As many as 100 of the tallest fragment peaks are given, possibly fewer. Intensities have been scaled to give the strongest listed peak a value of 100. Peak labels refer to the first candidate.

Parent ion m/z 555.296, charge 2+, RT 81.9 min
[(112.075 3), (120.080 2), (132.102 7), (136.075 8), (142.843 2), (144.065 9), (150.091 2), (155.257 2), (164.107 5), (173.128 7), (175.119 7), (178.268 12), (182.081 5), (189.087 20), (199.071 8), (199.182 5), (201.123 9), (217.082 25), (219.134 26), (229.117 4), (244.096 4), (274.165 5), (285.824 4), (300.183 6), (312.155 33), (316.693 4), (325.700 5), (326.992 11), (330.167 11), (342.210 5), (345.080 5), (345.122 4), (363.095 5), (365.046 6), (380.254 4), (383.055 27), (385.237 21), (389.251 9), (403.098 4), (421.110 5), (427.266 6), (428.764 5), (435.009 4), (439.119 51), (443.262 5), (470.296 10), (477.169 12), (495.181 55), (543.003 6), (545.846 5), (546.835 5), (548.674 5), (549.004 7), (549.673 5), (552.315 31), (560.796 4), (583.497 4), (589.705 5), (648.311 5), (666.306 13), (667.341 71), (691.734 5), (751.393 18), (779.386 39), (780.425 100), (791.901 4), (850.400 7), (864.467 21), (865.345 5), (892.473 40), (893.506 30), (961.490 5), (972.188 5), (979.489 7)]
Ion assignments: 136.075 is imm Y, 175.119 is y_1, 189.087 is a_2, 199.071 is b_2-H2O, 217.082 is b_2, 312.155 is b_3-H2O, 330.167 is b_3, 389.251 is y_3, 552.315 is y_4, 667.341 is y_5, 780.425 is y_6, 893.506 is y_7
Assignment: DTILDYTLR 98%
Observed mass: 1108.577 Da; Stretches of unproven order: D1-T2, T7-L8

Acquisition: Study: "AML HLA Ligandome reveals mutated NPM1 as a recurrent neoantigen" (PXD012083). The biological material was derived from Homo sapiens. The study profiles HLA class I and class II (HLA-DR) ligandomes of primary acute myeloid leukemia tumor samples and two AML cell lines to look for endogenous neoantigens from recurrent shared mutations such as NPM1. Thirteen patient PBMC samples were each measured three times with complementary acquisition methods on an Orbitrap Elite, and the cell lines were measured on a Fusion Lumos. The experiment did not involve protease digestion of the sample. Acquired with HCD fragmentation.